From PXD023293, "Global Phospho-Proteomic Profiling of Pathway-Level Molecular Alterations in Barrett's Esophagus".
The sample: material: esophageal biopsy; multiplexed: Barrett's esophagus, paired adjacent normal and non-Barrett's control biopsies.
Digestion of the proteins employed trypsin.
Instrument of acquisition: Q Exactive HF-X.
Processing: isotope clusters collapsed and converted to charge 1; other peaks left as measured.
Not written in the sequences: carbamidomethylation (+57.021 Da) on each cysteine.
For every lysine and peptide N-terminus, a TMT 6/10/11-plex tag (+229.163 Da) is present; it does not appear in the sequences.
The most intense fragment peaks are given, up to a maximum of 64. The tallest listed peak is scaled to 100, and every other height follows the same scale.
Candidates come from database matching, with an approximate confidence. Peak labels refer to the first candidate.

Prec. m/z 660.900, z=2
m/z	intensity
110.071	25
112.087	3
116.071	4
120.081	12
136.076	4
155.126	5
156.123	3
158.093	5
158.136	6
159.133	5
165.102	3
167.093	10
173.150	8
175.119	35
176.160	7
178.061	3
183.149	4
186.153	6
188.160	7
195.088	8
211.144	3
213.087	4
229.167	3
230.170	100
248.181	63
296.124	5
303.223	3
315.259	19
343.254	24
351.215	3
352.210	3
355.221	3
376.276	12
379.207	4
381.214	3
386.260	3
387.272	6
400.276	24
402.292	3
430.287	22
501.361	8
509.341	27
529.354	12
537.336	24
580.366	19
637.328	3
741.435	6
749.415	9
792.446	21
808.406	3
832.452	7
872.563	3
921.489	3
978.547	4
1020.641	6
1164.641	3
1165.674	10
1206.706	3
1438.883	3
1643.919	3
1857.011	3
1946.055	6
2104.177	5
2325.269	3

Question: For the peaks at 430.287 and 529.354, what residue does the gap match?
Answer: Taking the difference yields 99.067, in agreement with valine (V), residue mass 99.068.

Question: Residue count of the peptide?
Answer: 8 residues long.

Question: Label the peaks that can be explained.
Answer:
120.081,imm. F
230.170,tag ion
315.259,a1
343.254,b1
376.276,y1
402.292,a2
430.287,b2
501.361,a3
529.354,b3
580.366,y3
741.435,b5
792.446,y5
978.547,y7

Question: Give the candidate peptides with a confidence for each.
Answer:
1. LSVPDGFK [95%]

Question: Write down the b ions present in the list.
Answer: b1, b2, b3 and b5.

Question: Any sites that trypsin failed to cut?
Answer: No missed sites.